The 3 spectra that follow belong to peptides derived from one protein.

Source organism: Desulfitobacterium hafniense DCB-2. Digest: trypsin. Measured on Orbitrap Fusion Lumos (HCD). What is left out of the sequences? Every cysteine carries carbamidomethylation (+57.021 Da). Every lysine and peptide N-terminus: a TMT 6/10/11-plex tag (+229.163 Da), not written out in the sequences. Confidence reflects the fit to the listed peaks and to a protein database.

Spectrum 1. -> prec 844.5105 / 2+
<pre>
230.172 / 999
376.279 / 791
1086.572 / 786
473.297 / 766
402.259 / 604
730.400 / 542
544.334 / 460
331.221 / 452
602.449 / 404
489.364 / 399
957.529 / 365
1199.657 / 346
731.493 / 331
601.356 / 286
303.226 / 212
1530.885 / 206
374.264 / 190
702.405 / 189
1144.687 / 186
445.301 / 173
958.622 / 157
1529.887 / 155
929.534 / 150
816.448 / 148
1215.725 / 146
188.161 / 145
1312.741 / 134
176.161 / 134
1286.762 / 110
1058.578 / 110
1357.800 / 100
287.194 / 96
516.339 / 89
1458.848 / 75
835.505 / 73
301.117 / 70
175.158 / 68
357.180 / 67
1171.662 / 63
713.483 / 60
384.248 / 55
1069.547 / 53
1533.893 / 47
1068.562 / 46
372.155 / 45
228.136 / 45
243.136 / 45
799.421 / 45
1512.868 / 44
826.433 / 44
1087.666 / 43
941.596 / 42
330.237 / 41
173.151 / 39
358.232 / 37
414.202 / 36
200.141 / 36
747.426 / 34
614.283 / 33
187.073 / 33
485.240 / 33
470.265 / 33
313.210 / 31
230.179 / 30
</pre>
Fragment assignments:
376.28 y(1)
489.36 y(2)
602.45 y(3)
731.49 y(4)
958.62 y(6)
1087.67 y(7)
1144.69 y(8)
1215.73 y(9)
1286.76 y(10)
1357.80 y(11)
331.22 b(1)
402.26 b(2)
473.30 b(3)
544.33 b(4)
601.36 b(5)
730.40 b(6)
957.53 b(8)
1086.57 b(9)
1199.66 b(10)
1312.74 b(11)
713.48 y(4)-H2O
941.60 y(6)-NH3
384.25 b(2)-H2O
826.43 b(7)-H2O
1068.56 b(9)-H2O
1069.55 b(9)-NH3
303.23 a(1)
374.26 a(2)
445.30 a(3)
516.34 a(4)
702.41 a(6)
929.53 a(8)
1058.58 a(9)
1171.66 a(10)
835.51 p-H2O^2+
187.07 internal GE
200.14 internal NI-CO
228.14 internal NI
243.14 internal IE
301.12 internal GEN
357.18 internal ENI
372.16 internal AGEN
414.20 internal GENI
470.27 internal NIEL
230.17 cleaved tag
Proposed peptide: TAAAGENIELIK, 99%

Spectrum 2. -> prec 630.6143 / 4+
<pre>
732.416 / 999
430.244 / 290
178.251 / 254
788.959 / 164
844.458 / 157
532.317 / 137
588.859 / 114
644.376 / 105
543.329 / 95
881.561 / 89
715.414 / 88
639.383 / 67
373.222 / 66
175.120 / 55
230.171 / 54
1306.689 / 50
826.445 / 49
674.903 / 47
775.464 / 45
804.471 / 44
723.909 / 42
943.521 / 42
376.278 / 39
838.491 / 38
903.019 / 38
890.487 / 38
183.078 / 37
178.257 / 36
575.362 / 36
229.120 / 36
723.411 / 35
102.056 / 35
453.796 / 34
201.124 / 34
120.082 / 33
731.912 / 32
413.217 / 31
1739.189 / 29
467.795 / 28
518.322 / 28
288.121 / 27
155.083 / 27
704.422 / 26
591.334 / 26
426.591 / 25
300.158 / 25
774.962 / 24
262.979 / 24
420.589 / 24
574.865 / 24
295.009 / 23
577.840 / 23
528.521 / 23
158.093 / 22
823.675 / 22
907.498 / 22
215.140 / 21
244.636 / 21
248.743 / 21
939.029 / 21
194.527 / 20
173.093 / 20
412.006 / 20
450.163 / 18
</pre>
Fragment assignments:
175.12 y(1)
373.22 y(3)
430.24 y(4)
543.33 y(5)
644.38 y(6)
715.41 y(7)
844.46 y(8)
943.52 y(9)
467.80 b(4)^2+
532.32 b(5)^2+
588.86 b(6)^2+
639.38 b(7)^2+
674.90 b(8)^2+
732.42 b(9)^2+
788.96 b(10)^2+
838.49 b(11)^2+
903.02 b(12)^2+
158.09 y(1)-NH3
413.22 y(4)-NH3
826.45 y(8)-H2O
723.41 b(9)-H2O^2+
723.91 b(9)-NH3^2+
155.08 internal GP
173.09 internal TA
201.12 internal DL-CO
215.14 internal LT
229.12 internal DL
288.12 internal TAD
300.16 internal ADL
102.06 imm(E)
120.08 imm(F)
230.17 cleaved tag
Proposed peptide: AKFEELTADLVEATLGPTR, 99%

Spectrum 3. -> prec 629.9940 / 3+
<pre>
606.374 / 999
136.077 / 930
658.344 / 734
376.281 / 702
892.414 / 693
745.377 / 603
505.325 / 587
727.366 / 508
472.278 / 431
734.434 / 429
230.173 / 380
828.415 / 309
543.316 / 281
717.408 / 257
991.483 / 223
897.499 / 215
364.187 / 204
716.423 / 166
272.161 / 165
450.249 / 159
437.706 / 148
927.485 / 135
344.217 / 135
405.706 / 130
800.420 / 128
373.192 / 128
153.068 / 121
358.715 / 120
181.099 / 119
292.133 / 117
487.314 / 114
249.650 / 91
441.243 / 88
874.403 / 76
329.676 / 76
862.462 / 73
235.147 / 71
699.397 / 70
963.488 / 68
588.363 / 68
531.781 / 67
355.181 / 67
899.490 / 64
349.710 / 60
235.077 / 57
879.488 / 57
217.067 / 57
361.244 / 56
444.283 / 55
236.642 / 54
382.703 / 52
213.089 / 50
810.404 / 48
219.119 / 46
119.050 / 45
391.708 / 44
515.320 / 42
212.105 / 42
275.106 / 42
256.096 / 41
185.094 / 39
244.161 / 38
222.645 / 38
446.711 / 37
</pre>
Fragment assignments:
376.28 y(1)
505.33 y(2)
606.37 y(3)
734.43 y(4)
897.50 y(5)
344.22 b(1)
472.28 b(2)
543.32 b(3)
658.34 b(4)
745.38 b(5)
892.41 b(6)
991.48 b(7)
487.31 y(2)-H2O
244.16 y(2)-H2O^2+
588.36 y(3)-H2O
716.42 y(4)-H2O
717.41 y(4)-NH3
358.72 y(4)-H2O^2+
879.49 y(5)-H2O
727.37 b(5)-H2O
828.42 b(6)-CH4SO
874.40 b(6)-H2O
927.49 b(7)-CH4SO
444.28 a(2)
515.32 a(3)
963.49 a(7)
217.07 internal SM[Oxidation]-H2O
235.08 internal SM[Oxidation]
292.13 internal YQ
136.08 imm(Y)
230.17 cleaved tag
Proposed peptide: NQADSM[Oxidation]VYQTEK, 99%

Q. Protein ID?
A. Chaperone protein DnaK (dnaK, B8FUN4).

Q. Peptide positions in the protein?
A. AKFEELTADLVEATLGPTR (274-292), NQADSMVYQTEK (508-519), TAAAGENIELIK (545-556).

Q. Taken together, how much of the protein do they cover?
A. 43 of 614 residues (7%).